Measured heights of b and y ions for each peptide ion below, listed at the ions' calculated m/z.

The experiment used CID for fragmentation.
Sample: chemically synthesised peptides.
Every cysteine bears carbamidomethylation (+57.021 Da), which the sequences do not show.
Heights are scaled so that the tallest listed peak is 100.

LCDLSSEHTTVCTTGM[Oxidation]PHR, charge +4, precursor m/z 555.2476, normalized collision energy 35
175.119 1 y1
205.119 1 y3²⁺
274.122 10 b2
307.147 3 y5²⁺
357.671 2 y6²⁺
389.149 5 b3
408.195 2 y7²⁺
409.231 17 y3
471.703 5 b8²⁺
488.210 4 y8²⁺
502.233 2 b4
514.898 2 y13³⁺
522.227 2 b9²⁺
537.745 3 y9²⁺
543.908 4 y14³⁺
572.751 11 b10²⁺
588.268 2 y10²⁺
589.265 2 b5
610.614 12 y16³⁺
613.287 15 y5
622.285 3 b11²⁺
638.792 3 y11²⁺
648.956 100 y17³⁺
676.297 1 b6
681.957 4 b18³⁺
702.300 25 b12²⁺
707.322 3 y12²⁺
714.335 5 y6
815.383 5 y7
831.859 2 b15²⁺
858.875 7 y15²⁺
915.417 1 y16²⁺
975.414 1 y8

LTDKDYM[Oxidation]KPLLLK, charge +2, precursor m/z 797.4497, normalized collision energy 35
260.197 6 y2
330.166 5 b3
368.679 4 b6²⁺
373.281 14 y3
442.197 5 b7²⁺
458.261 13 b4
486.365 4 y4
511.309 6 y8²⁺
554.771 27 b9²⁺
568.823 4 y9²⁺
573.288 39 b5
583.418 52 y5
611.313 6 b10²⁺
632.870 82 y10²⁺
667.855 46 b11²⁺
690.384 38 y11²⁺
711.513 31 y6
724.397 100 b12²⁺
736.351 26 b6
740.908 25 y12²⁺
858.548 19 y7
883.387 26 b7
1011.482 31 b8
1021.611 60 y8
1108.534 4 b9
1136.638 58 y9
1221.618 13 b10
1264.733 4 y10
1334.702 20 b11
1379.760 4 y11
1447.786 14 b12

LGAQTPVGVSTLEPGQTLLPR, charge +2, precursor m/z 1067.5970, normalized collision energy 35
385.256 4 y3
471.256 3 b5
498.340 3 y4
599.388 6 y5
667.377 3 b7
724.399 2 b8
727.446 1 y6
784.468 3 y7
823.467 15 b9
832.473 13 y16²⁺
881.520 100 y8
882.996 46 y17²⁺
910.499 4 b10
947.026 3 y18²⁺
982.544 2 y19²⁺
1010.563 35 y9
1011.547 23 b11
1123.647 9 y10
1124.631 14 b12
1224.695 11 y11
1253.674 32 b13
1311.727 53 y12
1410.795 6 y13
1467.817 19 y14
1535.806 3 b16
1566.885 1 y15
1663.938 31 y16
1749.938 3 b18
1764.985 2 y17
1863.022 8 b19

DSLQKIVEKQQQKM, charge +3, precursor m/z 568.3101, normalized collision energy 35
203.066 5 b2
278.153 11 y2
286.656 4 b5²⁺
316.150 4 b3
331.668 5 y5²⁺
343.198 4 b6²⁺
392.732 4 b7²⁺
395.716 21 y6²⁺
406.212 5 y3
444.209 20 b4
457.253 14 b8²⁺
460.237 32 y7²⁺
509.771 21 y8²⁺
521.301 7 b9²⁺
534.270 12 y4
572.304 5 b5
585.330 7 b10²⁺
630.361 50 y10²⁺
649.359 12 b11²⁺
662.329 14 y5
685.388 57 b6
694.390 29 y11²⁺
713.388 36 b12²⁺
750.932 46 y12²⁺
777.436 100 b13²⁺
784.456 16 b7
790.424 12 y6
794.448 16 y13²⁺
913.499 14 b8
919.467 9 y7
1018.535 4 y8
1041.594 5 b9

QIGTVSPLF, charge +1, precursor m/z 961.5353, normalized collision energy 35
279.170 3 y2
299.171 1 b3
376.223 86 y3
400.219 5 b4
463.255 100 y4
499.287 23 b5
562.324 6 y5
586.320 56 b6
663.371 6 y6
683.372 4 b7
720.393 45 y7
796.456 49 b8
833.477 5 y8

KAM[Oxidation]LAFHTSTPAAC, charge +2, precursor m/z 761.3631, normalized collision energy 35
250.086 8 y2
321.123 2 y3
418.175 46 y4
458.739 1 b8²⁺
460.259 2 b4
502.255 2 b9²⁺
519.223 8 y5
531.296 7 b5
552.779 2 b10²⁺
588.279 2 y11²⁺
601.305 5 b11²⁺
606.255 3 y6
636.824 29 b12²⁺
661.797 1 y12²⁺
672.342 100 b13²⁺
678.364 10 b6
697.316 10 y13²⁺
707.303 9 y7
815.423 12 b7
844.362 13 y8
916.471 8 b8
991.430 8 y9
1003.503 8 b9
1062.467 4 y10
1104.551 43 b10
1175.551 2 y11
1272.641 4 b12
1343.678 6 b13
1393.624 3 y13

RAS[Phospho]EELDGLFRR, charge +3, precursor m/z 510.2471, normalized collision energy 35
324.701 19 y5²⁺
438.756 4 y7²⁺
478.288 100 y3
567.799 1 y9²⁺
651.298 1 y10²⁺
881.340 2 b7

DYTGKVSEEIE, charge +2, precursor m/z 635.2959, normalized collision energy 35
261.145 21 y2
279.098 12 b2
380.145 9 b3
390.187 6 y3
437.167 2 b4
440.706 1 b8²⁺
496.251 12 y9²⁺
505.227 18 b9²⁺
519.230 12 y4
561.769 55 b10²⁺
565.262 17 b5
577.782 14 y10²⁺
606.262 21 y5
664.330 16 b6
705.330 10 y6
751.362 21 b7
833.425 4 y7
880.405 23 b8
890.447 21 y8
991.494 40 y9
1009.447 100 b9
1122.531 67 b10

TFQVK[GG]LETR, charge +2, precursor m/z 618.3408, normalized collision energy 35
175.119 1 y1
249.123 16 b2
259.650 11 y4²⁺
276.167 49 y2
377.182 31 b3
380.719 7 y5²⁺
405.209 52 y3
416.240 2 b6²⁺
430.253 6 y6²⁺
476.250 40 b4
480.761 1 b7²⁺
494.283 49 y7²⁺
518.293 100 y4
531.285 9 b8²⁺
567.817 26 y8²⁺
718.388 36 b5
760.431 88 y5
831.472 23 b6
859.500 64 y6
960.515 24 b7
987.558 42 y7
1061.563 11 b8